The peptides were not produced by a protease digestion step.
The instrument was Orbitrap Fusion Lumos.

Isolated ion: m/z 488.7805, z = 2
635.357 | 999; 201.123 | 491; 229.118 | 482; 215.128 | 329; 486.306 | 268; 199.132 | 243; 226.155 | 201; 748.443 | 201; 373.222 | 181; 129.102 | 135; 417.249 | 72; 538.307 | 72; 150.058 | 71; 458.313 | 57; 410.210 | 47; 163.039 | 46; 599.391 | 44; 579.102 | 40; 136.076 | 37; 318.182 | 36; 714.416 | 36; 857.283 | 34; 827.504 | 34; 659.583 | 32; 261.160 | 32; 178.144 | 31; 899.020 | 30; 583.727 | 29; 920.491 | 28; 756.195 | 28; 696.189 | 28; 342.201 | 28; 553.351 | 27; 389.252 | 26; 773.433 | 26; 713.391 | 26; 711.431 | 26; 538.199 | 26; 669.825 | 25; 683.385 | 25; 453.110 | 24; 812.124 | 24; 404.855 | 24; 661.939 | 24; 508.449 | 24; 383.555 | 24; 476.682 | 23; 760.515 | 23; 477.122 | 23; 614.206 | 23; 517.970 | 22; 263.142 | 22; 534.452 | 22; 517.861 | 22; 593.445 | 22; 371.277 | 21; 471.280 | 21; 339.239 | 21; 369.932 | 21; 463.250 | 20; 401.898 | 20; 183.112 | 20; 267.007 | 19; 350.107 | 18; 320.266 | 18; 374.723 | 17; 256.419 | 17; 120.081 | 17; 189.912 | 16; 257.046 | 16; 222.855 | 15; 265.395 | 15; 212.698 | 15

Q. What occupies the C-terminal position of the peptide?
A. M (methionine).

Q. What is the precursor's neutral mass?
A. 975.546 Da; that is (m/z − 1.00728) times 2.

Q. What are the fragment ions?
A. 150.06 is y1 +M, 263.14 is y2 +L, 410.21 is y3 +F, 538.31 is y4 +K, 635.36 is y5 +P, 318.18 is y5++, 748.44 is y6 +I, 374.72 is y6++, 229.12 is b2 +DL, 342.20 is b3 +I, 714.42 is b6 +PKF, 827.50 is b7 +L, 201.12 is a2, 226.16 is internal-PK, 261.16 is internal-FL, 339.24 is internal-IPK, 373.22 is internal-PKF, 389.25 is internal-KFL, 486.31 is internal-IPKF, 120.08 is imm. F

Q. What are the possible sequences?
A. DLIPKFLM (99%)

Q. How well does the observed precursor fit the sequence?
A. Using the theoretical m/z of 488.7804, one obtains an error of +0.1 ppm.

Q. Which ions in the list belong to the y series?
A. y1, y2, y3, y4, y5 and y6.